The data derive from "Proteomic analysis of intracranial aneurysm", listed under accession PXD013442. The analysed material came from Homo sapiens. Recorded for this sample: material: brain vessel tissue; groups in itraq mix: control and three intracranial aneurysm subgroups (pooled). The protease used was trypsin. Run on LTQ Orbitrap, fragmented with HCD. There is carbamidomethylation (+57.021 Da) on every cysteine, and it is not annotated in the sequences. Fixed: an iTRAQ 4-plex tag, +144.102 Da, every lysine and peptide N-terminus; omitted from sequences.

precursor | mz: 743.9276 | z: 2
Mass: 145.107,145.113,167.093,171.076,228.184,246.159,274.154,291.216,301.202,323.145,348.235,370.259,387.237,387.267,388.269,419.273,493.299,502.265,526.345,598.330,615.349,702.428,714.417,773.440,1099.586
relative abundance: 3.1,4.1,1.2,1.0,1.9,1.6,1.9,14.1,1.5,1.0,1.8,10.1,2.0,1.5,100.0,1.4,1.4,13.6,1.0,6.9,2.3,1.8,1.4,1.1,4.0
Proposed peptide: EIDLVNRDPK
Confidence: confident, 99%
Competing matches: none
Modified residues: only the fixed ones
Molecular formula: C59[13C]6H111N17[15N]2O20
Calculated monoisotopic mass: 1485.8395 Da
Share of listed intensity explained: 84%
Bond coverage: 7 of 9
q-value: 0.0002
Order not fixed by the main ion series: N6-D8
Matched peaks: 246.159 is a1; 274.154 is b1; 291.216 is y1; 370.259 is y2-H2O; 387.237 is b2; 388.269 is y2; 493.299 is y7++; 502.265 is b3; 615.349 is b4; 714.417 is b5; 773.440 is y5; 1099.586 is b8